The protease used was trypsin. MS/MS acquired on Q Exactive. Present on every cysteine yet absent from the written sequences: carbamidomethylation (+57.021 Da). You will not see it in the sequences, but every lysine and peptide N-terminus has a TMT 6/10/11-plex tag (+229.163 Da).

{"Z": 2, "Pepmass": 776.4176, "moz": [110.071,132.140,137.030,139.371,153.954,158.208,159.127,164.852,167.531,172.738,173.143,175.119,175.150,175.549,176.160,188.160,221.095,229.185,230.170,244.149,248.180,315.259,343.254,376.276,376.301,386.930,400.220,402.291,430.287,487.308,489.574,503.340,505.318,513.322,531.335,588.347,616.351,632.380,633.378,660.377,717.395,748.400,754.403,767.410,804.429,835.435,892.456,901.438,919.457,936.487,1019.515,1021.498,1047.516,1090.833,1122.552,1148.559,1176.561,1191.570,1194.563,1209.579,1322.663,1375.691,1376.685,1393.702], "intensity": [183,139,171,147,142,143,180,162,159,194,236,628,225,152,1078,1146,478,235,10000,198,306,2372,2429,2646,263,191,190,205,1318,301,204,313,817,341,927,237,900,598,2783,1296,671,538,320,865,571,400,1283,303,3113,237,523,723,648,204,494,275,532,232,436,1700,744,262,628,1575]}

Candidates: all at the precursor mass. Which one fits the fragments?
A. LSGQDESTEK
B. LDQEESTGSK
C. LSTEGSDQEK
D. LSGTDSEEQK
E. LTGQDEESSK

The answer is C. The number of matched b and y ions is 9 for A, 4 for B, 18 for C, 10 for D and 4 for E.

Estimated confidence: 0.99
Annotation: 376.276 is y1+ | 505.318 is y2+ | 633.378 is y3+ | 748.400 is y4+ | 835.435 is y5+ | 892.456 is y6+ | 1021.498 is y7+ | 1122.552 is y8+ | 1209.579 is y9+ | 343.254 is b1+ | 430.287 is b2+ | 531.335 is b3+ | 660.377 is b4+ | 717.395 is b5+ | 804.429 is b6+ | 919.457 is b7+ | 1047.516 is b8+ | 1176.561 is b9+ | 487.308 is y2-H2O+ | 616.351 is y3-NH3+ | 1191.570 is y9-H2O+ | 513.322 is b3-H2O+ | 901.438 is b7-H2O+ | 315.259 is a1+ | 402.291 is a2+ | 503.340 is a3+ | 632.380 is a4+ | 1019.515 is a8+ | 1148.559 is a9+ | 767.410 is parent-H2O++ | 230.170 is cleaved tag